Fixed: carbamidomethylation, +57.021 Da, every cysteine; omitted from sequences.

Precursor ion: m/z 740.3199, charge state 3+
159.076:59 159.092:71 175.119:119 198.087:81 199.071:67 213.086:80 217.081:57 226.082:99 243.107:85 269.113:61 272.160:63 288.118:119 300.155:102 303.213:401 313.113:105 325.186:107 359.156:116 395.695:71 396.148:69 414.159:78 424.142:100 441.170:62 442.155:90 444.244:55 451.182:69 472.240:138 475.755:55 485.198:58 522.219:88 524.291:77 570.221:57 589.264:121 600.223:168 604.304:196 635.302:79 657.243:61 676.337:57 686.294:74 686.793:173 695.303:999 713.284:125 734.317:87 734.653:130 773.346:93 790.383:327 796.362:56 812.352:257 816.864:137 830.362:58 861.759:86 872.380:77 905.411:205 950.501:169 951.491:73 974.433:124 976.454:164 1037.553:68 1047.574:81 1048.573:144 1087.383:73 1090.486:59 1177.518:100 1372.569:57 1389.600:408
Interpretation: QNSEQSGVPDSNADWGEDKR
ID confidence: 90%
Mods: none; Elemental formula: C89H135N29O38; Calculated mass: 2217.9523 Da; Precursor error: -6.5 ppm; Explained intensity: 69%; Bonds covered: 12 of 19; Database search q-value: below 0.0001; Source protein: Protein lingerer (100118888, A0A7M7TD13); Location: 121-140; Organism: Nasonia vitripennis; Measured neutral mass: 2217.938 Da
Interpreted peaks: {"imm W": 159.09, "y1": 175.12, "int(SE-H2O)": 199.07, "int(PD)": 213.09, "int(SE)": 217.08, "b2-NH3": 226.08, "b2": 243.11, "y2": 303.21, "b3-NH3": 313.11, "y6²⁺": 395.70, "int(PDSN)": 414.16, "b4-H2O": 441.17, "b4-NH3": 442.16, "int(PDSNA)": 485.20, "y10²⁺": 589.26, "int(PDSNAD)": 600.22, "y5": 604.30, "b6-NH3": 657.24, "y12-H2O²⁺": 686.29, "y12-NH3²⁺": 686.79, "y12²⁺": 695.30, "b7-H2O": 713.28, "parent-H2O³⁺": 734.32, "parent-NH3³⁺": 734.65, "y14²⁺": 773.35, "y6": 790.38, "b8-H2O": 812.35, "y15²⁺": 816.86, "b8": 830.36, "y16-NH3²⁺": 872.38, "y7": 905.41, "y8": 976.45, "y9": 1090.49, "y10": 1177.52, "y12-NH3": 1372.57, "y12": 1389.60}

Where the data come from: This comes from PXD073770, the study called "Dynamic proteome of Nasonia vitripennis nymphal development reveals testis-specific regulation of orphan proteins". The biological source of the sample is Nasonia vitripennis. Protease: trypsin. Measurements were performed with Q Exactive HF as the instrument.